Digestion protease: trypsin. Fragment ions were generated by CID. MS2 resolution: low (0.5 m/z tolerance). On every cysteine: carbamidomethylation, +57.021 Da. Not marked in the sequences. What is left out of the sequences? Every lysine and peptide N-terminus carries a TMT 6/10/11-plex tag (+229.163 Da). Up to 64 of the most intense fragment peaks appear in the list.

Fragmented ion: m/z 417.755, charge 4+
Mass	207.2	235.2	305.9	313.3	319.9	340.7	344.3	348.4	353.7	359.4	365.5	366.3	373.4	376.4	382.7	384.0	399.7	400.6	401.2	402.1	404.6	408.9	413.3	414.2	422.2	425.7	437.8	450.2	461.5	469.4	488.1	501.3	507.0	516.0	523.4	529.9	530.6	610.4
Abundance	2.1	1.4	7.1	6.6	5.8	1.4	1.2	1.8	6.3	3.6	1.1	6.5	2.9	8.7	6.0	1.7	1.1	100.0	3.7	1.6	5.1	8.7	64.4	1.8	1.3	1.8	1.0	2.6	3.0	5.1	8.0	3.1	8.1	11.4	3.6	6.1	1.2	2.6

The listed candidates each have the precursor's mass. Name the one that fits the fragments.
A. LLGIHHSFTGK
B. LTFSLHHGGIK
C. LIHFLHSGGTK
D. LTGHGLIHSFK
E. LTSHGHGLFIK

LTGHGLIHSFK, option D. Matched fragment ions of the b and y series: 4 for A, 2 for B, 3 for C, 15 for D and 2 for E.

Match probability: 0.99
Peak labels:
| m/z | ion |
|---|---|
| 376.4 | y1+ +K |
| 523.4 | y2+ +F |
| 610.4 | y3+ +S |
| 516.0 | y7++ |
| 408.9 | y9+++ +GH |
| 501.3 | b3+ +LTG |
| 461.5 | b7++ |
| 529.9 | b8++ +H |
| 507.0 | y7-H2O++ |
| 413.3 | precursor-H2O++++ |